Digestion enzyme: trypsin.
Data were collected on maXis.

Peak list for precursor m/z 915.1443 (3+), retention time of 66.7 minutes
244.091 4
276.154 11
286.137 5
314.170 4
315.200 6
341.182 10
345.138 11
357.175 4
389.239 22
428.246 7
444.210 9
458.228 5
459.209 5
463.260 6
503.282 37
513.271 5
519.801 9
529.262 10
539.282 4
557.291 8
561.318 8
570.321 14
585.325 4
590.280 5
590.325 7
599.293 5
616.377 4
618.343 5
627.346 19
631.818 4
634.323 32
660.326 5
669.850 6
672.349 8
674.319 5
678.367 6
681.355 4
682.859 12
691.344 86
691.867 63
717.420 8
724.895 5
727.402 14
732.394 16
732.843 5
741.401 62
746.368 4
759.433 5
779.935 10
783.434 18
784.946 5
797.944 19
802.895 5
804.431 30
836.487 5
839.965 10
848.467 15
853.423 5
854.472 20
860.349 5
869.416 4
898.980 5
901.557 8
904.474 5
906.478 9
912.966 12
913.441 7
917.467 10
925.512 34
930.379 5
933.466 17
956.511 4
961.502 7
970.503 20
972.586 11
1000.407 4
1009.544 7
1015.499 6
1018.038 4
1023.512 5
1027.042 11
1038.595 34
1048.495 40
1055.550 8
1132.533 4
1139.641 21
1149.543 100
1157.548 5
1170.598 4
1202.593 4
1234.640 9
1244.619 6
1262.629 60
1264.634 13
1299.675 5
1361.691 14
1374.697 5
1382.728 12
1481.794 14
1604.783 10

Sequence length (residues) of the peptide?
Length: 26 residues.

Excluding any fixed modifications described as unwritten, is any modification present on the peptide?
No, none.

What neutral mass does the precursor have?
(m/z − 1.00728) × 3 = 2742.411 Da.

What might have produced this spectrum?
KANLQDLAALTGGEVITDELGMNLEK
Reliability: 99%

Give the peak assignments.
1149.543 -> y10, 691.344 -> y6, 691.867 -> b14++, 741.401 -> b15++, 1262.629 -> y11, 1048.495 -> y9, 503.282 -> y4, 925.512 -> b9, 1038.595 -> b10, 634.323 -> y5, 804.431 -> y7, 389.239 -> y3, 1139.641 -> b11, 970.503 -> b19++, 854.472 -> b8, 627.346 -> b13++, 797.944 -> b16++, 783.434 -> b7, 933.466 -> y8, 732.394 -> b15-H2O++, 848.467 -> b17++, 1361.691 -> y12, 570.321 -> b11++, 1481.794 -> b15, 1382.728 -> b14, 682.859 -> b14-H2O++, 276.154 -> y2, 345.138 -> internal TGGE, 1027.042 -> b20++, 1604.783 -> y15, 519.801 -> b10++, 1234.640 -> b24++, 1055.550 -> b21++, 672.349 -> y12-H2O++, 561.318 -> b11-H2O++, 961.502 -> b19-H2O++, 590.325 -> b12-NH3++, 1244.619 -> y11-H2O, 463.260 -> b9++, 674.319 -> y6-NH3, 618.343 -> b13-H2O++, 286.137 -> internal GEV, 853.423 -> y16++, 459.209 -> internal ITDE, 802.895 -> y15++, 681.355 -> y12++, 357.175 -> internal LQD, 1018.038 -> b20-H2O++, 244.091 -> internal QD, 631.818 -> y11++